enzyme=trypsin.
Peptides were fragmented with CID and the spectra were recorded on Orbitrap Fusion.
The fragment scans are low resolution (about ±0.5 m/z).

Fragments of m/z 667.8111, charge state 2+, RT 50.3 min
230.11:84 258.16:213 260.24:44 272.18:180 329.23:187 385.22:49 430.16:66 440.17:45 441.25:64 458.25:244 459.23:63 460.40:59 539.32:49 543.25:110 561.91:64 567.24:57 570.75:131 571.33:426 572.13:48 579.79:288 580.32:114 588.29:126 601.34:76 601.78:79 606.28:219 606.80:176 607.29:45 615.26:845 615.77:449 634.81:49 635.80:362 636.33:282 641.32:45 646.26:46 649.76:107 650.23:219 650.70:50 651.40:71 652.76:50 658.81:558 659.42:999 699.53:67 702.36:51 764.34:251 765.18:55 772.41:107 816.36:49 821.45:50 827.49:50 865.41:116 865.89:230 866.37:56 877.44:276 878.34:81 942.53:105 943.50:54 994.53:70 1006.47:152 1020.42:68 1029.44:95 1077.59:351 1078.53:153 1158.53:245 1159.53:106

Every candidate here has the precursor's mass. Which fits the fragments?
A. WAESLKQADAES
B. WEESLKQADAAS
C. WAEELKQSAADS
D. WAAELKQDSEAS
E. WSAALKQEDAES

D = WAAELKQDSEAS.

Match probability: 99%
Explained peaks: y_6 (636.33), y_7 +K (764.34), y_8 +L (877.44), y_9 +E (1006.47), y_10 +A (1077.59), y_10 2+ (539.32), b_2 +WA (258.16), b_3 +A (329.23), b_4 +E (458.25), b_5 +L (571.33), b_6 +K (699.53), b_7 +Q (827.49), b_8 +D (942.53), b_9 +S (1029.44), b_10 +E (1158.53), b_10 2+ (579.79), b_11 2+ +A (615.26), b_4-H2O (440.17), b_4-NH3 (441.25), a_2 (230.11), a_5 (543.25), precursor-H2O 2+ (658.81), b_4 13C (459.23), b_5 13C (572.13), y_7 13C (765.18), y_8 13C (878.34), b_8 13C (943.50), y_10 13C (1078.53), b_10 13C (1159.53)